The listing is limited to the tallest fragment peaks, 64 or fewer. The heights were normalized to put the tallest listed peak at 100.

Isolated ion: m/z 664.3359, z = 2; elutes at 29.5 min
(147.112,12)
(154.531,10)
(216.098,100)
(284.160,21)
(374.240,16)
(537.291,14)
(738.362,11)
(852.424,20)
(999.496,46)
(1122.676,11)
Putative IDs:
* TNIFNNSYNIK: 99%
Modified residues: none
Chemical formula: C59H90N16O19
Calculated monoisotopic mass: 1326.6568 Da
Precursor mass error: +0.3 ppm
Bonds covered: 5 of 10
Observed mass: 1326.657 Da
Annotation: 147.11 [y1]; 216.10 [b2]; 374.24 [y3]; 852.42 [y7]; 999.50 [y8]

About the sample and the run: Recorded for this sample: organism: Plasmodium falciparum. The proteins were cleaved with trypsin. How were the ions fragmented? By HCD.